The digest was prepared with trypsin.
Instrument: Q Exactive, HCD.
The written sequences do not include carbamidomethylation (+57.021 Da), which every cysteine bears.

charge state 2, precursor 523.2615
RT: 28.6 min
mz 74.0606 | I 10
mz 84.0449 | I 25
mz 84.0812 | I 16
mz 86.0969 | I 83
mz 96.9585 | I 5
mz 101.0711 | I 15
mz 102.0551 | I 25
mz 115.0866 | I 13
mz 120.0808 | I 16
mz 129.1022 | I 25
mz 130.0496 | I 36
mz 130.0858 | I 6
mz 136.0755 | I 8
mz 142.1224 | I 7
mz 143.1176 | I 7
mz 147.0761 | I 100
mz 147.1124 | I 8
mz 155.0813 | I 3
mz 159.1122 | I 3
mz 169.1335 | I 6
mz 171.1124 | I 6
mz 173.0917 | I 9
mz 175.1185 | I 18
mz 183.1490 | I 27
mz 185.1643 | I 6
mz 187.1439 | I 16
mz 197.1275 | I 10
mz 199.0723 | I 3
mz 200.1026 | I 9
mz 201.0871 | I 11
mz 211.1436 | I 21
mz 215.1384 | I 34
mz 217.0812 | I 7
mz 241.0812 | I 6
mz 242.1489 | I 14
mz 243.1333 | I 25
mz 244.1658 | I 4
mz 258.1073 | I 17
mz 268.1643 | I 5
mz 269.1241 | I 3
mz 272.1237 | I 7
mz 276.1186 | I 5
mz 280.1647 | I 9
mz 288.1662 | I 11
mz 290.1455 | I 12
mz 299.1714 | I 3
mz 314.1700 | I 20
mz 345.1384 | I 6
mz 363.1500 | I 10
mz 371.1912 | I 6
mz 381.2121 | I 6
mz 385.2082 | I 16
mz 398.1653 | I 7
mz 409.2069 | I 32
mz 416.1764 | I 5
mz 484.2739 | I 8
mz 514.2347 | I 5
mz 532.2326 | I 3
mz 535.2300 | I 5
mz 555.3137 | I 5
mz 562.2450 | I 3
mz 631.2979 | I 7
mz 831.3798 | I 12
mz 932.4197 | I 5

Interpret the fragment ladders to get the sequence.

Charge 2+ and m/z 523.2615 put the neutral mass of the precursor at 1044.508 Da.

Series: y; read from: C-terminus; start: water plus a proton (19.018):
y1 147.0761: +128.0583 = Q
y2 276.1186: +129.0425 = E
y3 363.1500: +87.0314 = S
y5 562.2450: +199.0950 = tentatively A + Q, order unknown
Last y -> MH+ (whole peptide): 483.27 = a gap (residues unknown)

b series, read from the N-terminus, starting from a proton (1.007):
b2 243.1333: +242.1260 = tentatively E + L/I, or K + N, order unknown
b3 314.1700: +71.0367 = A
b4 385.2082: +71.0382 = A
b5 484.2739: +99.0657 = V
b6 555.3137: +71.0398 = A

Between the cleavages of b 555.3137 and y 363.1500, by the precursor mass: 128.06 = Q

These steps get as far as <gap 242.1260>AAVAQSEQ, leaving the gaps open.

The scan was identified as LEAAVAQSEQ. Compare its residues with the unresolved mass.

Gap 242.1260 -> LE (242.127)
Total: 1044.509 Da calculated, 1044.508 Da from the precursor.

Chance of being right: 0.99
What each peak is: 147.0761 is y1, 276.1186 is y2, 363.1500 is y3, 562.2450 is y5, 243.1333 is b2, 314.1700 is b3, 385.2082 is b4, 484.2739 is b5, 555.3137 is b6, 130.0496 is y1-NH3, 258.1073 is y2-H2O, 345.1384 is y3-H2O, 215.1384 is a2, 143.1176 is int. AV-CO, 171.1124 is int. AV, 173.0917 is int. EA-CO, 199.0723 is int. SE-H2O, 200.1026 is int. AQ, 201.0871 is int. EA, 217.0812 is int. SE, 242.1489 is int. AAV, 272.1237 is int. EAA, 299.1714 is int. VAQ, 371.1912 is int. EAAV, 416.1764 is int. AQSE, 84.0449 is Imm-E-H2O, 86.0969 is Imm-L/I, 101.0711 is Imm-Q, 102.0551 is Imm-E